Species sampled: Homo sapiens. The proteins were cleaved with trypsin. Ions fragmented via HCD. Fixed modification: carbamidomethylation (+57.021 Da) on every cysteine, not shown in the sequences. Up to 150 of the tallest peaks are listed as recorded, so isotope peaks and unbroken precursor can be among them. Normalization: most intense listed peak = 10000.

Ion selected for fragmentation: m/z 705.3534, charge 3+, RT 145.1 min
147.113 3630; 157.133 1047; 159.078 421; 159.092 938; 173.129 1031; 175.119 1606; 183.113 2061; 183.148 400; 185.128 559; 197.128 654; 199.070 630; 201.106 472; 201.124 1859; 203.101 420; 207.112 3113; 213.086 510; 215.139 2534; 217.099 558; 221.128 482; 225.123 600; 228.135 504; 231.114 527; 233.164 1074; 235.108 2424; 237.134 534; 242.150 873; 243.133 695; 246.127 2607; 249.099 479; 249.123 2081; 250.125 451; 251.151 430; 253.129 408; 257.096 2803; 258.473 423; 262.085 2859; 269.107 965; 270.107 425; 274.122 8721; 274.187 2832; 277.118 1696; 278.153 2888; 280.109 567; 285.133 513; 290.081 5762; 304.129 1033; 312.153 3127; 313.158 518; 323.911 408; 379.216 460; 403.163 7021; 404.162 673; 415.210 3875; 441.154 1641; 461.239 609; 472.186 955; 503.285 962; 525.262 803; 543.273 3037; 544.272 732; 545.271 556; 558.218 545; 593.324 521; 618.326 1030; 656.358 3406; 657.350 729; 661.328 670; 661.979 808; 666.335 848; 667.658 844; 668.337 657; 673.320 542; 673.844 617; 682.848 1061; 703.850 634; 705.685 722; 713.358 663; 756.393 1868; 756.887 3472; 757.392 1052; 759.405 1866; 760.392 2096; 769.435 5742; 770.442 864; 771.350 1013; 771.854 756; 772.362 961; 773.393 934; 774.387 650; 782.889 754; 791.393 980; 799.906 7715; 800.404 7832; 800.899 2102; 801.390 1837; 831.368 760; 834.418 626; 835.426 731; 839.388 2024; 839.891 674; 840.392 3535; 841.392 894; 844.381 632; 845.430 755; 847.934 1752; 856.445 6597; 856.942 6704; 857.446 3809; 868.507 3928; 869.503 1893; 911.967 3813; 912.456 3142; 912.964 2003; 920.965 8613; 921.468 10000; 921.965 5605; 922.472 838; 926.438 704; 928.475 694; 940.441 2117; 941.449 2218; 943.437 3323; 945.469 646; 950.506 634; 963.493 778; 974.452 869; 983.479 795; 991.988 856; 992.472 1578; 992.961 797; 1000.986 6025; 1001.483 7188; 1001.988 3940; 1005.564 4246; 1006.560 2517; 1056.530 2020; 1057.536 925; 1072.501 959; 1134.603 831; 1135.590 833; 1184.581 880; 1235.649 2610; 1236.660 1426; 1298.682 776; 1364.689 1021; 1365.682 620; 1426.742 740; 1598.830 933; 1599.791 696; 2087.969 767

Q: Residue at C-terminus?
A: The residue is lysine (K).

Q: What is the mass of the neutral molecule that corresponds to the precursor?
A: Using (m/z − 1.00728) × 3, the mass is 2113.038 Da.

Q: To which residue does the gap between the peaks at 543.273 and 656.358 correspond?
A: Gap 113.085: leucine or isoleucine (L/I), residue mass 113.084.

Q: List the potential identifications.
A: ICELSFETEHVLLQHMK
Reliability: 99%
Competing matches: -

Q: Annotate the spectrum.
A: 147.11: y1, 173.13: LS-28 internal, 183.11: LS-18 internal, 201.12: LS internal, 207.11: SF-28 internal, 215.14: EL-28 internal, 217.10: SF-18 internal, 225.12: EL-18 internal, 235.11: SF internal, 237.13: HV internal, 242.15: LQ internal, 243.13: EL internal, 246.13: a2, 249.12: FE-28 internal, 250.13: FE-28 internal 13C, 262.09: CE-28 internal, 269.11: HM internal, 270.11: HM internal 13C, 274.12: b2, 277.12: FE internal, 278.15: y2, 290.08: CE internal, 403.16: b3, 404.16: b3 13C, 415.21: y3, 503.29: y8(2+), 525.26: y4-18, 543.27: y4, 544.27: y4 13C, 618.33: y10(2+), 656.36: y5, 667.66: y16(3+), 673.32: b11(2+), 673.84: y11-18(2+), 682.85: y11(2+), 756.39: y12(2+), 769.44: y6, 770.44: y6 13C, 791.39: y13-17(2+), 799.91: y13(2+), 800.40: y13(2+) 13C, 800.90: y13(2+) 13C2, 847.93: y14-17(2+), 856.45: y14(2+), 856.94: y14(2+) 13C, 857.45: y14(2+) 13C2, 868.51: y7, 869.50: y7 13C, 911.97: y15-18(2+), 912.46: y15-17(2+), 912.96: y15-17(2+) 13C, 920.97: y15(2+), 921.47: y15(2+) 13C, 921.97: y15(2+) 13C2, 922.47: y15(2+) 13C3, 991.99: y16-18(2+), 992.47: y16-17(2+), 1000.99: y16(2+), 1001.48: y16(2+) 13C, 1001.99: y16(2+) 13C2, 1005.56: y8, 1006.56: y8 13C, 1134.60: y9, 1235.65: y10, 1236.66: y10 13C, 1364.69: y11, 1365.68: y11 13C, 1598.83: y13